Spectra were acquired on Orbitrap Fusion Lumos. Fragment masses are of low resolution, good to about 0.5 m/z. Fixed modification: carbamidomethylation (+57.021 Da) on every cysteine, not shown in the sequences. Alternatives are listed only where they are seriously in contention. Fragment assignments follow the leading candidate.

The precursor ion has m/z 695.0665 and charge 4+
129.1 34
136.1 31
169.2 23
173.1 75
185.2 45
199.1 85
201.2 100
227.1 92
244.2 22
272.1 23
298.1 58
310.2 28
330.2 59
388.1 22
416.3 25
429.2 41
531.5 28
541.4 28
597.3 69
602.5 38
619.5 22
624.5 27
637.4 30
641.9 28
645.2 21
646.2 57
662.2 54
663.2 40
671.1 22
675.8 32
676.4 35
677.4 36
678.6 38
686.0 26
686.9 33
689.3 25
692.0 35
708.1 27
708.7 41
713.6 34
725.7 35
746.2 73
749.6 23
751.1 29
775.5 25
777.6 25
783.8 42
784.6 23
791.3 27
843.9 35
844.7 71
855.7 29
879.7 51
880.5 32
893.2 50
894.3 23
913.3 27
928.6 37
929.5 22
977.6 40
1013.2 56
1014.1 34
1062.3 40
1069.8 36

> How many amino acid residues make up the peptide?
It has 24 residues.

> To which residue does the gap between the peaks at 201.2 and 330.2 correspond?
The separation is 129.0, consistent with glutamate (E) at residue mass 129.0.

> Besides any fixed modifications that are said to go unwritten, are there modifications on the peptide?
Yes. Modification(s): phosphorylation on T11.

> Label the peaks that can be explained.
173.1 (a2), 201.2 (b2), 330.2 (b3), 416.3 (y4), 429.2 (b4), 531.5 (y5), 637.4 (b6-H2O), 641.9 (y16^3+), 671.1 (prec-H3PO4^4+), 689.3 (b12-H2O^2+), 692.0 (y12^2+), 708.7 (y18^3+), 746.2 (y19^3+), 749.6 (y13^2+), 775.5 (y7), 791.3 (b14^2+), 913.3 (y16-H3PO4^2+), 1062.3 (y18^2+)

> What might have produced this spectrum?
AEEVILAEDET(+79.97)DGEQRHPFDGALR (prob. 0.99)

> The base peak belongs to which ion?
The peak at m/z 201.2 is the ion b2, which here means the first 2 residues (AE), charge 1+.